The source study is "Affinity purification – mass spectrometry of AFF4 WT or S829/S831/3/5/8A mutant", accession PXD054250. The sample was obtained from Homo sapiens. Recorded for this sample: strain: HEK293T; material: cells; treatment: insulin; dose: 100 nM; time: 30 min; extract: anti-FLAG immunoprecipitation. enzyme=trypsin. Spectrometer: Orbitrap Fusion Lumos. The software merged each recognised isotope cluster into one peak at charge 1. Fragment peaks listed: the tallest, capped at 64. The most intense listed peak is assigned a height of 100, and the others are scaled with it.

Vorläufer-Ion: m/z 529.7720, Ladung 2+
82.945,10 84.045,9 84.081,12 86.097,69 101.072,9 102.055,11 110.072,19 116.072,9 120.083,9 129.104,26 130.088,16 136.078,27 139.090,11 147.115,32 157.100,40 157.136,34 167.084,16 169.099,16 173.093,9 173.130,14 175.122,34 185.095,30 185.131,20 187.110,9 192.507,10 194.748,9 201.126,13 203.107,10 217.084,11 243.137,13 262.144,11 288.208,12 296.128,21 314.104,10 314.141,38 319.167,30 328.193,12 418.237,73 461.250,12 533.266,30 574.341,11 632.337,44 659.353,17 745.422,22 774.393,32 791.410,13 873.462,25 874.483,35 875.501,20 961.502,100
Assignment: PSEIVDVGDK
Assignment confidence: high
PTMs: none
Theoretical neutral mass: 1057.5292 Da
Matched intensity: 59%
Peak annotations:
147.115,y1+
262.144,y2+
319.167,y3+
418.237,y4+
533.266,y5+
632.337,y6+
745.422,y7+
961.502,y9+
185.095,b2+
314.141,b3+
129.104,y1-H2O+
130.088,y1-NH3+
167.084,b2-H2O+
296.128,b3-H2O+
157.100,a2+
217.084,SE internal
243.137,EI internal
328.193,IVD internal
84.045,immonium E-H2O
84.081,immonium K-NH3
86.097,immonium L/I
102.055,immonium E